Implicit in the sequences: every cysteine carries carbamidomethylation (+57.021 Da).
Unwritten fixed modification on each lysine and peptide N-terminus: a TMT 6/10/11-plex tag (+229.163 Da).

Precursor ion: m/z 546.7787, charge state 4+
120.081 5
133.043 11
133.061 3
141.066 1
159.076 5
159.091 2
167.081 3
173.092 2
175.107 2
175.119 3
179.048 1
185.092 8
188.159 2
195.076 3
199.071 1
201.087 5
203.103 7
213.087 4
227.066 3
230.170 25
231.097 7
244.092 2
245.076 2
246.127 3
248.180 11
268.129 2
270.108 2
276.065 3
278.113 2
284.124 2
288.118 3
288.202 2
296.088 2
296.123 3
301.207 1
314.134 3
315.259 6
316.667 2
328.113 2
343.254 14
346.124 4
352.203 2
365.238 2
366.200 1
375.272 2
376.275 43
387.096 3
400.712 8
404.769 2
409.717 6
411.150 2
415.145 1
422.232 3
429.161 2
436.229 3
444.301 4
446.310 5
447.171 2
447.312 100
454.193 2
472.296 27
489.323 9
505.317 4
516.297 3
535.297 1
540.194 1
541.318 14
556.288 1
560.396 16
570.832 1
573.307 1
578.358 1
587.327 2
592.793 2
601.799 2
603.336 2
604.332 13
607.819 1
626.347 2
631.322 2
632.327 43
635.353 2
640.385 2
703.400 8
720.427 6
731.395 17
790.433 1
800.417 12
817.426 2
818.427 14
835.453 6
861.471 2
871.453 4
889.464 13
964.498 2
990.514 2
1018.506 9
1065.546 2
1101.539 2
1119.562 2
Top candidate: IECVSAETTEDCIAK - confident, 99%
Modifications: only the fixed ones
Elemental formula: C85[13C]8H156N20[15N]2O33S2
Theoretical neutral mass: 2183.0856 Da
Backbone bonds with an ion: 14 of 14
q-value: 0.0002
Organism: Homo sapiens
Order not shown by the fragments: none
Ions assigned: 133.04 imm(C(cam)); 141.07 SA-H2O internal; 159.08 SA internal; 173.09 AE-CO internal; 175.11 TT-CO internal; 185.09 TT-H2O internal; 201.09 AE internal; 203.10 TT internal; 213.09 ET-H2O internal; 227.07 ED-H2O internal; 230.17 intact tag; 231.10 ET internal; 245.08 ED internal; 270.11 SAE-H2O internal; 276.07 DC internal; 288.12 SAE internal; 315.26 a1; 328.11 TED-H2O internal; 343.25 b1; 346.12 TED internal; 352.20 y4-NH3++; 376.28 y1; 409.72 y5-NH3++; 444.30 a2; 447.17 TTED internal; 447.31 y2; 472.30 b2; 560.40 y3; 604.33 a3; 632.33 b3; 703.40 y4-NH3; 720.43 y4; 731.40 b4; 790.43 a5; 800.42 b5-H2O; 818.43 b5; 835.45 y5; 861.47 a6; 871.45 b6-H2O; 889.46 b6; 964.50 y6; 990.51 a7; 1018.51 b7; 1065.55 y7; 1101.54 b8-H2O; 1119.56 b8

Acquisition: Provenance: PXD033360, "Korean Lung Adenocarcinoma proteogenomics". Species: Homo sapiens. Conditions of this sample: material: lung tissue; clinical group: never-smoker lung adenocarcinoma without EGFR or ALK alteration; extract: tryptic peptides, high-pH reversed-phase fraction, global proteome; fraction: 21. Digest: trypsin. Acquisition details: instrument Q Exactive, fragmentation HCD.